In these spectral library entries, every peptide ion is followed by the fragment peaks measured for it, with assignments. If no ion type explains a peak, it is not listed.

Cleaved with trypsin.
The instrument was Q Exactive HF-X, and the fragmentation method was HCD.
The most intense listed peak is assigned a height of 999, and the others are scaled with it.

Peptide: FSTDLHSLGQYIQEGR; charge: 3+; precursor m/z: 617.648
101.073,"29" [immonium Q] 110.073,"116" [immonium H] 120.083,"999" [immonium F] 136.077,"234" [immonium Y] 173.131,"22" [int SL-CO] 175.121,"50" [y1+]
186.089,"27" [int GQ] 201.126,"58" [int SL] 207.115,"224" [a2+] 214.158,"40" [int IQ-CO] 225.101,"23" [int HS] 232.144,"108" [y2+]
235.110,"106" [b2+] 242.153,"251" [int IQ] 251.153,"32" [int LH] 361.188,"88" [y3+] 371.197,"23" [int IQE] 467.232,"32" [y8-NH3++]
471.234,"46" [y4-H2O+] 489.248,"341" [y4+] 602.333,"232" [y5+] 635.326,"29" [y11-H2O++] 644.336,"80" [y11++] 700.877,"45" [y12++]
765.399,"161" [y6+] 800.409,"30" [y14-NH3++] 808.916,"73" [y14++] 843.427,"25" [y15-H2O++] 843.925,"37" [y15-NH3++] 852.432,"110" [y15++]
893.452,"32" [y7+] 933.455,"23" [y8-NH3+] 950.482,"134" [y8+] 958.480,"26" [b9+] 1063.568,"58" [y9+] 1086.536,"66" [b10+]
1150.600,"103" [y10+] 1249.605,"36" [b11+] 1287.660,"22" [y11+]
Confidence: 99%

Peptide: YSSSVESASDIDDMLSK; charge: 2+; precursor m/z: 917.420
136.077,"547" [immonium Y] 147.114,"126" [y1+] 223.110,"225" [a2+] 233.096,"172" [b2-H2O+] 234.148,"253" [y2+] 251.106,"271" [b2+]
320.127,"279" [b3-H2O+] 347.233,"176" [y3+] 407.161,"296" [b4-H2O+] 506.232,"222" [b5-H2O+] 593.302,"240" [y5+] 708.332,"250" [y6+]
821.420,"192" [y7+] 936.445,"227" [y8+] 1023.476,"635" [y9+] 1094.516,"449" [y10+] 1181.550,"868" [y11+] 1292.579,"223" [y12-H2O+]
1310.592,"999" [y12+] 1409.666,"184" [y13+]
Confidence: 99%

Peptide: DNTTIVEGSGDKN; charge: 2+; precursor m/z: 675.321
133.063,"86" [y1+] 212.068,"80" [b2-H2O+] 213.052,"91" [b2-NH3+] 230.080,"455" [b2+] 244.133,"234" [y2-NH3+] 261.159,"177" [y2+]
313.118,"178" [b3-H2O+] 331.130,"185" [b3+] 414.165,"485" [b4-H2O+] 416.181,"120" [y4-NH3+] 527.251,"217" [b5-H2O+] 577.265,"480" [y6+]
688.305,"145" [y7-H2O+] 706.312,"433" [y7+] 805.379,"999" [y8+] 918.463,"519" [y9+] 1019.514,"381" [y10+]
Confidence: 99%

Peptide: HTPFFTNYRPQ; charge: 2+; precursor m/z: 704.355
101.073,"42" [immonium Q] 110.073,"523" [immonium H] 120.083,"501" [immonium F] 136.077,"53" [immonium Y] 211.121,"185" [a2+] 217.136,"43" [int PF-CO]
221.105,"35" [b2-H2O+] 221.130,"117" [int FT-CO] 231.115,"38" [int FT-H2O] 239.117,"944" [b2+] 244.133,"67" [y2+] 245.133,"46" [int PF]
249.126,"54" [int FT] 585.298,"73" [y9++] 635.817,"30" [y10++] 677.340,"35" [y5+] 695.348,"555" [p-H2O++] 778.397,"82" [y6+]
925.461,"108" [y7+] 1072.539,"68" [y8+] 1152.571,"50" [y9-NH3+] 1169.589,"999" [y9+] 1270.638,"54" [y10+]
Confidence: 99%